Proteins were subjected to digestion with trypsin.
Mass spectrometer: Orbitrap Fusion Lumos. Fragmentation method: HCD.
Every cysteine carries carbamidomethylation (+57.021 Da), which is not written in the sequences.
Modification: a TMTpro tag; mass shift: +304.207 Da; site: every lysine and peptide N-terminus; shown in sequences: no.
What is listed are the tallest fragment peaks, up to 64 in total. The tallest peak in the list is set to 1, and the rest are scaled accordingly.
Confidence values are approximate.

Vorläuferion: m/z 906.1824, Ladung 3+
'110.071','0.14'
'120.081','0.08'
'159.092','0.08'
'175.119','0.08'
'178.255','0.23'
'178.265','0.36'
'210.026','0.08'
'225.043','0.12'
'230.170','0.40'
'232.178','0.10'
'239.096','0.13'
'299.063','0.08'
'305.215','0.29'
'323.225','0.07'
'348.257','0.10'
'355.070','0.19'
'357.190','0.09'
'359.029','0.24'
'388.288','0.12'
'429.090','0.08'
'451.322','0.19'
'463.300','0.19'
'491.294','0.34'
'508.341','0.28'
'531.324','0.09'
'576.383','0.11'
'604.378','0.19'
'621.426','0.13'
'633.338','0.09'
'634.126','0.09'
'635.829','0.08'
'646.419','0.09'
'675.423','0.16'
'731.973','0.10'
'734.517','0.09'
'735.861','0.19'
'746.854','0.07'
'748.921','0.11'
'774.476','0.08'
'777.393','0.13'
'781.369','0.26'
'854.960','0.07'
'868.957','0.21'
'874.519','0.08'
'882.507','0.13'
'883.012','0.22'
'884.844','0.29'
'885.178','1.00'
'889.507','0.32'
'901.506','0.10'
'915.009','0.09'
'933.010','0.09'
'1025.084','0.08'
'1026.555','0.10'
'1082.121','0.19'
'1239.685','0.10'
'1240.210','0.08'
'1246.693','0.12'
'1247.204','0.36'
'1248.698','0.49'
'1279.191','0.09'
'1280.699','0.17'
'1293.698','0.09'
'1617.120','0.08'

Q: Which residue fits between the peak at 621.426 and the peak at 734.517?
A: Observed 113.091, residue mass 113.084, matched to leucine or isoleucine (L/I).

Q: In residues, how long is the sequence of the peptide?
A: A total of 18 residues.

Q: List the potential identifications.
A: WLAVDHENVRPDM[+15.9949]VLLGK, probability 90%

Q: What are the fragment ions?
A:
110.071	immonium H
159.092	immonium W
305.215	intact tag
451.322	y1
463.300	a1
491.294	b1
508.341	y2
576.383	a2
604.378	b2
621.426	y3
675.423	b3
734.517	y4
774.476	b4
868.957	b12²⁺
884.844	precursor-CH4SO³⁺
889.507	b5
1026.555	b6

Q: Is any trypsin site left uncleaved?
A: None present.

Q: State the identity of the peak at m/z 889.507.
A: The peak at m/z 889.507 comes from b5, that is, the first 5 residues (WLAVD), charge 1+.

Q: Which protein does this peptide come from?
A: Ornithine aminotransferase, mitochondrial (Oat, P29758), residues 275 to 292.